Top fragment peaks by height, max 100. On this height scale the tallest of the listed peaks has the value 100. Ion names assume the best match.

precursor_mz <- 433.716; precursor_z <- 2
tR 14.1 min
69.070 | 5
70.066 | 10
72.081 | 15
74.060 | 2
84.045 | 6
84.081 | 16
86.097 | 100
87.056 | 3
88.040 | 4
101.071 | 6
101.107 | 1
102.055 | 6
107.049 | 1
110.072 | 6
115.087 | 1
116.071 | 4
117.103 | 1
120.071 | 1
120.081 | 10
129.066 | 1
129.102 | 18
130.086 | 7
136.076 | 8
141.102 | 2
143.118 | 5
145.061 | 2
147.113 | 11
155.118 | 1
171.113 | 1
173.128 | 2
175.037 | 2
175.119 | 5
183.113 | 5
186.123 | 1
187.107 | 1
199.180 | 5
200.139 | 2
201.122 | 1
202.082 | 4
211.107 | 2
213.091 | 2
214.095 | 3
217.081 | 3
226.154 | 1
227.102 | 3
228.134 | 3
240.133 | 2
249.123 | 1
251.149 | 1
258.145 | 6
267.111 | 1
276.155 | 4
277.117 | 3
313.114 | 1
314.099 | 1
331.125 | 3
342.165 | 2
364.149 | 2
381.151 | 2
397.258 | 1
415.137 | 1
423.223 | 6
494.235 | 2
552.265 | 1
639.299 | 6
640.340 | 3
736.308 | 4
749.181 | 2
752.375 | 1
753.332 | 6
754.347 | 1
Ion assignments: 147.113 y(1) +K, 276.155 y(2) +E, 423.223 y(3) +F, 552.265 y(4) +E, 639.299 y(5) +S, 228.134 b(2) +IN, 129.102 y(1)-H2O, 130.086 y(1)-NH3, 258.145 y(2)-H2O, 736.308 y(6)-NH3, 211.107 b(2)-NH3, 200.139 a(2), 202.082 int NS, 217.081 int SE, 249.123 int EF-CO, 277.117 int EF, 313.114 int NSE-H2O, 331.125 int NSE, 364.149 int SEF, 84.045 E-H2O immonium, 84.081 K-NH3 immonium, 86.097 L/I immonium, 87.056 N immonium, 101.107 K immonium, 102.055 E immonium, 120.081 F immonium
Call: INSEFEK (prob. 0.99)
PTMs: none
Elemental formula: C38H59N9O14
Theoretical neutral mass: 865.4181 Da
Protein match: Acyl-CoA synthetase (PF3D7_1238800, Q8I535)
Position in protein: 57-63
Precursor neutral mass: 865.417 Da
Order not shown by the fragments: I1-N2

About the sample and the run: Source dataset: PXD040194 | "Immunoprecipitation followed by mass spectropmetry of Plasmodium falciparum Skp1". In terms of species, the sample is from Plasmodium falciparum 3D7. The study characterises Cullin-RING E3 ubiquitin ligases of the malaria parasite Plasmodium falciparum. Enzyme used for proteolysis: trypsin. Instrument: Q Exactive HF (fragmentation by HCD).